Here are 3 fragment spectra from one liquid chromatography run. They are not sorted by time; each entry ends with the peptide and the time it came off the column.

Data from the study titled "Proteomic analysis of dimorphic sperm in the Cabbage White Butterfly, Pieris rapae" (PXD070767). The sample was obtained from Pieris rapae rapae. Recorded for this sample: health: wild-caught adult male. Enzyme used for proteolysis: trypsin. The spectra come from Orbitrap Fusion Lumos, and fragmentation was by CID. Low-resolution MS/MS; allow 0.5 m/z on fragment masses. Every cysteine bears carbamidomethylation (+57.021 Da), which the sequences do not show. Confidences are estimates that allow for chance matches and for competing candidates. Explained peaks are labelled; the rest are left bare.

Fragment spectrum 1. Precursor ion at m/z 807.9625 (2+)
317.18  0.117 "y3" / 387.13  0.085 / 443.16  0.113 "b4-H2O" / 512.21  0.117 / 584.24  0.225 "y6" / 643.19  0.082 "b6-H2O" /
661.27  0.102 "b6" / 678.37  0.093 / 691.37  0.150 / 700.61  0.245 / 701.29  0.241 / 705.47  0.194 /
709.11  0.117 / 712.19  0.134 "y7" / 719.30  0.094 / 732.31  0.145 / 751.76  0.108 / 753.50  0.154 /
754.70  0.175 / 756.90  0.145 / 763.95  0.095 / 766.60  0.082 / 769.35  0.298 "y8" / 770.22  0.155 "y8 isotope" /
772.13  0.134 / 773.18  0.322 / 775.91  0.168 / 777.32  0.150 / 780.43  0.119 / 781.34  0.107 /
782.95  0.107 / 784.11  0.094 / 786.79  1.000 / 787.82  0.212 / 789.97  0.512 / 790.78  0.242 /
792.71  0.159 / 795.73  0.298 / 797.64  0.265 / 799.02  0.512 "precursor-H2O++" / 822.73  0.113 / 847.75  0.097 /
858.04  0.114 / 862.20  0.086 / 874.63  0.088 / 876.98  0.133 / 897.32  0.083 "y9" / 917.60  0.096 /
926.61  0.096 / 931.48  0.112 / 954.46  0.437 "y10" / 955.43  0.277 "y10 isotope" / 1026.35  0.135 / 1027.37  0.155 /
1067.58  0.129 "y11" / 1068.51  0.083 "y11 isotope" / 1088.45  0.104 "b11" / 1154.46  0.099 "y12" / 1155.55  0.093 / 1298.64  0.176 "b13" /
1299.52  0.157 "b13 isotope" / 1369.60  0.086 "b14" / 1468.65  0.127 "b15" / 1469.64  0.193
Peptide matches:
1. LFSLSLGQGQGPIAVK (prob. 0.99)
Elution time: 83.4 minutes

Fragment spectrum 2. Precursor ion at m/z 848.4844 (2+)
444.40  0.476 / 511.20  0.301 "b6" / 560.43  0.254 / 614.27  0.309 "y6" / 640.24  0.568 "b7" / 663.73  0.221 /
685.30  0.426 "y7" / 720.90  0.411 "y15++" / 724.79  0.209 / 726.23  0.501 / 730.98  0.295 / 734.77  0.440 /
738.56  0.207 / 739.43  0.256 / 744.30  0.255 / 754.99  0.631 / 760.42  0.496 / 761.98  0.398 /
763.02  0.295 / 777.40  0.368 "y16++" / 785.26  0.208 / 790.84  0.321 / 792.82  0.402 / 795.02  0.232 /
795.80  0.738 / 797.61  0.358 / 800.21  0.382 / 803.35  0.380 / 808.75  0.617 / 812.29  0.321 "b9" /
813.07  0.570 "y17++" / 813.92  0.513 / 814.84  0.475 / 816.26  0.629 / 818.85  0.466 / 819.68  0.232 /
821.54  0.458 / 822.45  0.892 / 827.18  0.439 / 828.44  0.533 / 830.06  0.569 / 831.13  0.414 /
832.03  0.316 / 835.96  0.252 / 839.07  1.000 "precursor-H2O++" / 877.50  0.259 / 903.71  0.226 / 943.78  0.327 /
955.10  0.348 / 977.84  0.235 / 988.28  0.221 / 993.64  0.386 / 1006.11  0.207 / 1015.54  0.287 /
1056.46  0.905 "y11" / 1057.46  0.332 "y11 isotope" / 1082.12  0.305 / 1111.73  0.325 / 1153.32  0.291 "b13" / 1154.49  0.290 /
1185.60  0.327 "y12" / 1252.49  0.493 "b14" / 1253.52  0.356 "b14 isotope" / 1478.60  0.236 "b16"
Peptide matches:
1. AAIIAAEGDAQAAVLLAK (prob. 0.99)
Elution time: 78.6 minutes

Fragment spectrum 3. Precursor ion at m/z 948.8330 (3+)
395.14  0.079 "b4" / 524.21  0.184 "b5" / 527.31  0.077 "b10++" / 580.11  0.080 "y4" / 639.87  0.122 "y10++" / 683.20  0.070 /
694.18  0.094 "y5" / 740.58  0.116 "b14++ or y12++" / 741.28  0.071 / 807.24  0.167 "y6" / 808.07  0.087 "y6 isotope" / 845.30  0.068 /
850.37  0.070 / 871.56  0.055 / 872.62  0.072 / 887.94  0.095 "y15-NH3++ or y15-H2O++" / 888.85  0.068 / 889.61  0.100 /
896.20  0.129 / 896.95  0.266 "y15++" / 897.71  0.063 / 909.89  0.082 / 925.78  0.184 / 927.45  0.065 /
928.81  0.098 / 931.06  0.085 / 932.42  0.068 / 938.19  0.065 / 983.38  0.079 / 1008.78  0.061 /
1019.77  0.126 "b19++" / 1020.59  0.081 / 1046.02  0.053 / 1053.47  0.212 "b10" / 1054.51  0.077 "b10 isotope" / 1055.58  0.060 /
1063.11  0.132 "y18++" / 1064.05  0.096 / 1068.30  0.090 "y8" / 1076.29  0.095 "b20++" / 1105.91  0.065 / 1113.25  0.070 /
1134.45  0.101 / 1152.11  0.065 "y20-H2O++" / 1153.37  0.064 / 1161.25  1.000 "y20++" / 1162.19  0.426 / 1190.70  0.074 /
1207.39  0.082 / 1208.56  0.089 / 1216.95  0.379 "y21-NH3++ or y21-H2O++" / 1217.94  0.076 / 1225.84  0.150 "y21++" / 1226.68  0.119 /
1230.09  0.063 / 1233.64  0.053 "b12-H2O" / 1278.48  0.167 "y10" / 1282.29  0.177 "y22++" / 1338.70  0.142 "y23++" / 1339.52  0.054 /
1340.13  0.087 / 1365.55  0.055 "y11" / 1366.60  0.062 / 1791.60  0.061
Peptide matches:
1. APLLEPVPHVPTIDSPLNFLNFEER (prob. 0.99)
Elution time: 102.2 minutes